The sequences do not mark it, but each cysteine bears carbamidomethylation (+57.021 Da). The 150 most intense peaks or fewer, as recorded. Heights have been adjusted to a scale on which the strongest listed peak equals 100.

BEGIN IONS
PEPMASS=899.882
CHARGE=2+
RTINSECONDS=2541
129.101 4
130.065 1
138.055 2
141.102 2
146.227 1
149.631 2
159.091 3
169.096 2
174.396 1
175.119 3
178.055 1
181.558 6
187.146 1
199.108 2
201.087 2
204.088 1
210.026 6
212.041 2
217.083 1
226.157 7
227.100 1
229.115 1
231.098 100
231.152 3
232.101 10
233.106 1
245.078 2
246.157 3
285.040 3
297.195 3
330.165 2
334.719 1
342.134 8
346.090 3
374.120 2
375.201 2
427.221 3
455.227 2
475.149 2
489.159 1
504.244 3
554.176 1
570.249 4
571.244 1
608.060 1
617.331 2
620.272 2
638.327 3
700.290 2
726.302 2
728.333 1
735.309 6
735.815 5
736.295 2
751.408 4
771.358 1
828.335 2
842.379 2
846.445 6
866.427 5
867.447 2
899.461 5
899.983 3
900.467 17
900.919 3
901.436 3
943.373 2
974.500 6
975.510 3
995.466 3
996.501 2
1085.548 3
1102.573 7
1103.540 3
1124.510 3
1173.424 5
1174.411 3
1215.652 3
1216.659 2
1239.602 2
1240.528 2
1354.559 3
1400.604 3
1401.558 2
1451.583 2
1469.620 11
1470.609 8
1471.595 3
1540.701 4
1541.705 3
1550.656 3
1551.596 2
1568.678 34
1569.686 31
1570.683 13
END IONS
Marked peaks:
y2: 231.098
y3: 330.165
b2: 169.096
b3: 297.195
b6: 638.327
b7: 751.408
b8: 866.427
b9: 995.466
b10: 1124.510
b11++: 620.272
b12: 1354.559
b13: 1469.620
b13++: 735.309
b14: 1568.678
b13-H2O: 1451.583
b13-H2O++: 726.302
b14-H2O: 1550.656
a2: 141.102
internal-ED-CO: 217.083
internal-PK: 226.157
internal-ED: 245.078
internal-DDD: 346.090
internal-DEE: 374.120
y2 isotope: 232.101
y2 2nd isotope: 233.106
b13++ isotope: 735.815
b14 isotope: 1569.686
b14 2nd isotope: 1570.683
Sequence: APKPEDIDEEDDDVPD
Match probability: 0.99
Alternatives: none
Mods: none
Chemical formula: C74H111N17O35
Matched intensity: 57%
Cleavages seen: 11 of 15
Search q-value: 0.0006
Precursor neutral mass: 1797.749 Da
Order taken from the database: A1-P2, P4-D6, P15-D16

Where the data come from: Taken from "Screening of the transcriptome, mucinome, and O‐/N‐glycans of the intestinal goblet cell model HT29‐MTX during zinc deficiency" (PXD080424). The sample was obtained from Homo sapiens. Protease for the digest: trypsin. The measurements used Orbitrap Eclipse as the mass spectrometer and HCD for fragmentation.